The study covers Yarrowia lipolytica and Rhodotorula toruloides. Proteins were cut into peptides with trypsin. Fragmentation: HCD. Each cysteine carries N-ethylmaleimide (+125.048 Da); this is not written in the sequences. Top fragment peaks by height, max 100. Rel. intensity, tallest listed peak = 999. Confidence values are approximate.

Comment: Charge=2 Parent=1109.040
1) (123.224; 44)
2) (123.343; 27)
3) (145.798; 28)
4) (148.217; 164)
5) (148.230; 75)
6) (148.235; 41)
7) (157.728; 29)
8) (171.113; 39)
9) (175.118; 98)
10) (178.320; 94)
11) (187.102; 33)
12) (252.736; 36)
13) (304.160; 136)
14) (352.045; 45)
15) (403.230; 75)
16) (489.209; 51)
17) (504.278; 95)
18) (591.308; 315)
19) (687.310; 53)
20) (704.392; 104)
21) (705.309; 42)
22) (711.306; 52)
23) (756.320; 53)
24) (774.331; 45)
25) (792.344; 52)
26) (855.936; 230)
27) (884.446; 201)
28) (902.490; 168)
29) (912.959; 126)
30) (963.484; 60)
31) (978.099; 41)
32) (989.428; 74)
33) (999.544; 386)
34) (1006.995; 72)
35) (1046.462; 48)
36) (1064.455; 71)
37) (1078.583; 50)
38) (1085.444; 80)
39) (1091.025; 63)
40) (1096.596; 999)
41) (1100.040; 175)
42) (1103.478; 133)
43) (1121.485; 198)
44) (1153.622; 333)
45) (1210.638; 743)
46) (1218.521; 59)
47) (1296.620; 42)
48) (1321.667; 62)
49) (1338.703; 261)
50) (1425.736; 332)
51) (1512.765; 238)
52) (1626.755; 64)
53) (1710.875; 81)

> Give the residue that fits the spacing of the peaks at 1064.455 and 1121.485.
The peaks are 57.030 apart, matching glycine (G) with residue mass 57.021.

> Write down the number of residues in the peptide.
Length: 23 residues.

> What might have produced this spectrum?
1) FGSTGGPTSSQGGPPPTLSTVER (confidence 0.99)

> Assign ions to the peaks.
1096.596 [y10], 1210.638 [y12], 999.544 [y9], 1153.622 [y11], 1425.736 [y14], 591.308 [y5], 1338.703 [y13], 1512.765 [y15], 855.936 [y17++], 884.446 [y18++], 1121.485 [b13], 1100.040 [prec-H2O++], 902.490 [y8], 304.160 [y2], 1103.478 [b13-H2O], 912.959 [y19++], 704.392 [y6], 175.118 [y1], 504.278 [y4], 1710.875 [y17], 403.230 [y3], 989.428 [b11-H2O], 1006.995 [y21++], 1064.455 [b12], 1626.755 [b18], 1321.667 [y13-NH3], 963.484 [y20++], 1218.521 [b14], 687.310 [b8-H2O], 792.344 [b9], 489.209 [b6-H2O], 1078.583 [y10-H2O], 1046.462 [b12-H2O], 774.331 [b9-H2O], 705.309 [b8]

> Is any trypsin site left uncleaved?
Count: 0.

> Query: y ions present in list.
y1, y2, y3, y4, y5, y6, y8, y9, y10, y11, y12, y13, y14, y15, y17, y18, y19, y20 and y21.

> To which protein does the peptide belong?
RNA helicase (RHTO0S_05e05204g, A0A061AYZ2, Rhodotorula toruloides), residues 799 to 821; number of other genes with the same peptide: 1.

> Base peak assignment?
m/z 1096.596, ion y10, the last 10 residues (PPPTLSTVER), charge 1+.